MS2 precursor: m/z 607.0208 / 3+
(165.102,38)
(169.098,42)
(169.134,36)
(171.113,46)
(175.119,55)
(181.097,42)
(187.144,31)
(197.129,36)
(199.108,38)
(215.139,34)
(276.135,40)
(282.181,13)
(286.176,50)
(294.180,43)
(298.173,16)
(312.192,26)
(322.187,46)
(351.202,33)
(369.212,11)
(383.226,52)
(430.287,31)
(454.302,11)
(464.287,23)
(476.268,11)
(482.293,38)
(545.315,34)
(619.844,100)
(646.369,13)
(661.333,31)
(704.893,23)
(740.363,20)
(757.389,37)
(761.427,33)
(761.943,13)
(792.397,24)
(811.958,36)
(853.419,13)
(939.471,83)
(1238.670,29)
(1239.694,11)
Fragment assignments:
mz,ion
619.844,y11^2
175.119,y1
383.226,int PTLA
286.176,int TLA
171.113,int AV
294.180,int PTL-18
181.097,int PT-18
169.098,int PA
482.293,b5
199.108,int PT
757.389,y6
197.129,b2
169.134,a2
811.958,y15^2
545.315,y4
215.139,int TL
761.427,y14^2
187.144,int TL-28
430.287,y3
1238.670,y11
312.192,int PTL
704.893,y13^2
464.287,b5-18
740.363,y6-17
298.173,b3
282.181,int PAI
369.212,int PAIS
454.302,a5
Candidates:
1) VPTLAVPAISLPDDVRR [99%]
Theoretical neutral mass: 1818.0363 Da
Mass error: +2.3 ppm
Share of listed intensity explained: 73%
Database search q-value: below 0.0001
Protein's organism: Homo sapiens
Neutral mass: 1818.041 Da
Residues the ladder does not order: V1-P2, P7-L11, P12-D13, V15-R16

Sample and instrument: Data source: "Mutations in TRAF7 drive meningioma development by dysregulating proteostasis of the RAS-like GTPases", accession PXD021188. The sample analysed here came from Homo sapiens. The study asks how loss of the E3 ubiquitin ligase TRAF7, mutated in meningioma, rewires the proteome of primary meningeal cells. These shotgun proteome runs likely compare TRAF7 knockdown (shTRAF7) with GFP control knockdown (shGFP), in triplicate. Sample conditions: material: primary meningeal cells; extract: tryptic digest, total proteome. The enzyme used for digestion was trypsin. What were the spectra measured on? Q Exactive HF.